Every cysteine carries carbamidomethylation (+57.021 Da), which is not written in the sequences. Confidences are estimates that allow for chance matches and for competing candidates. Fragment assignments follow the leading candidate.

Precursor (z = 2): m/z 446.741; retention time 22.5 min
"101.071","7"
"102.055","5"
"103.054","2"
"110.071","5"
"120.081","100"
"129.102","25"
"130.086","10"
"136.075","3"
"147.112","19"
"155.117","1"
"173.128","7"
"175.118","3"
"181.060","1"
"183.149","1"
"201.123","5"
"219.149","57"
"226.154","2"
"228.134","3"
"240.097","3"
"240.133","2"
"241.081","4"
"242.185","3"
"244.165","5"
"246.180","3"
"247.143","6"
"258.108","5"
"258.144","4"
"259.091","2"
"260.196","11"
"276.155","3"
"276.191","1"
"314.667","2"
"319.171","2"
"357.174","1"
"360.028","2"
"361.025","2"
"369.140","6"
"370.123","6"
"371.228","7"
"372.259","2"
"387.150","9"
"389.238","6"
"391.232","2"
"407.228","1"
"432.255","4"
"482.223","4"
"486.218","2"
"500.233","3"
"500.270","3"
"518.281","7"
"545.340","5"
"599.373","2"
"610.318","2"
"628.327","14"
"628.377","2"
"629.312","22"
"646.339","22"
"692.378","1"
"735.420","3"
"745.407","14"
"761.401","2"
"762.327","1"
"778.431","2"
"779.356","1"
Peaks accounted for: 147.11 (y1 +K), 260.20 (y2 +L), 389.24 (y3 +E), 518.28 (y4 +E), 646.34 (y5 +Q), 745.41 (y6 +V), 247.14 (b2 +FV), 129.10 (y1-18), 130.09 (y1-17), 242.19 (y2-18), 371.23 (y3-18), 500.27 (y4-18), 628.33 (y5-18), 629.31 (y5-17), 314.67 (y5-18(2+)), 219.15 (a2), 228.13 (internal VQ), 240.10 (internal QE-18), 241.08 (internal EE-18), 258.11 (internal QE), 259.09 (internal EE), 357.17 (internal VQE), 369.14 (internal QEE-18), 387.15 (internal QEE), 486.22 (internal VQEE), 500.23 (internal QEEL), 101.07 (immonium Q), 102.06 (immonium E), 120.08 (immonium F)
Hits: {"FVQEELK": "almost certain"}
PTMs: none
Calculated mass: 891.4702 Da
Intensity explained: 80%
Backbone bonds with an ion: 6 of 6
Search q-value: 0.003
Termini: one end was not made by the enzyme

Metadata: The digestion used trypsin. The instrument used was Q Exactive HF-X.